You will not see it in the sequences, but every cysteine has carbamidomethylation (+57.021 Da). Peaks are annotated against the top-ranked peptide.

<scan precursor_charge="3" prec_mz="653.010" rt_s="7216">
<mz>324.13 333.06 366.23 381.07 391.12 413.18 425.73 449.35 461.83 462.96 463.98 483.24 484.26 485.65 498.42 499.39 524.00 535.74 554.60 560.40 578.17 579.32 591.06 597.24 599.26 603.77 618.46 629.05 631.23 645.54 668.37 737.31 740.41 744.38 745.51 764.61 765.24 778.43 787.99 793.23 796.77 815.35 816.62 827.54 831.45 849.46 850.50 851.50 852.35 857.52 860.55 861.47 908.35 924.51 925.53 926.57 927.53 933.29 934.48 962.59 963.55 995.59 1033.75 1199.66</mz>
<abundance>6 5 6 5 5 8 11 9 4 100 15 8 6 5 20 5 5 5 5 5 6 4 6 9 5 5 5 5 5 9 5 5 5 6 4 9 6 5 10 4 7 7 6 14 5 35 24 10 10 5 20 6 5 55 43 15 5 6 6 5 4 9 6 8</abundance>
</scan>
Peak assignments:
y7 827.54
y8 +P 924.51
y8++ 462.96
y9 +A 995.59
y9++ 498.42
b3 +FAF 366.23
b7 778.43
b9 +AI 962.59
b8-H2O 831.45
b8 or b16++ 849.46
Proposed peptides:
1. FAFPVTDAIAPGYSM[Oxidation]IIK - favoured, 80%
2. FAFPVTDAIAP[Oxidation]GYSMIIK - outside chance, 5%
Localization is not certain.
Protein: Bromodomain-containing protein 9 (BRD9, Q9H8M2); Residues: 161-178; Precursor neutral mass: 1956.008 Da

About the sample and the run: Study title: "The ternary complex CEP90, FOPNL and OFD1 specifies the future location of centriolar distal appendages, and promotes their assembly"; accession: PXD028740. The biological source of the sample is Homo sapiens. For digestion, trypsin was used. Instrument and fragmentation method: Orbitrap Fusion, CID. Fragment m/z values are accurate only to about 0.5.